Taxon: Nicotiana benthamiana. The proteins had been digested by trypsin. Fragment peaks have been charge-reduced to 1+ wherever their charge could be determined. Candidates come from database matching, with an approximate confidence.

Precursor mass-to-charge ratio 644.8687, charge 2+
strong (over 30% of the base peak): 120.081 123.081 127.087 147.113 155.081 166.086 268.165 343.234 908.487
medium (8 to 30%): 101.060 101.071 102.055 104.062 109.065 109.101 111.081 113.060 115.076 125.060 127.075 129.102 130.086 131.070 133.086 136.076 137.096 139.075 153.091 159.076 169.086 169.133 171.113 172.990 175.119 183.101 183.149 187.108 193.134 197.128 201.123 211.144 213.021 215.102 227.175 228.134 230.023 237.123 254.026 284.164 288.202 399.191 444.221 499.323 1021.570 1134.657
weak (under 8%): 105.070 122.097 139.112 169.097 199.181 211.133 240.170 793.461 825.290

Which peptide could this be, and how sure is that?
GPLLDFFGVPVK
Estimated probability: 99%

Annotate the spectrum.
343.234	y3
155.081	b2
120.081	F immonium
908.487	y8
268.165	b3
127.087	a2
147.113	y1
1021.570	y9
129.102	y1-H2O
130.086	y1-NH3
211.144	internal PL
183.149	internal PL-CO
1134.657	y10
499.323	y5
197.128	internal VP
169.133	internal VP-CO
227.175	internal LL
240.170	a3
199.181	internal LL-CO
793.461	y7

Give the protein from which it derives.
Chromodomain-helicase-DNA-binding protein 1 isoform X1 (LOC104213245, A0A1U7V3P4, Nicotiana sylvestris), residues 1297 to 1308 (other genes whose proteins hold it: 2).

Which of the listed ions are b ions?
b2 and b3.

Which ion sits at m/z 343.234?
Ion: y3. m/z: 343.234. Corresponds to the last 3 residues (PVK), charge 1+.

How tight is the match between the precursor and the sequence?
Since the calculated m/z is 644.8686, the error works out to +0.1 ppm.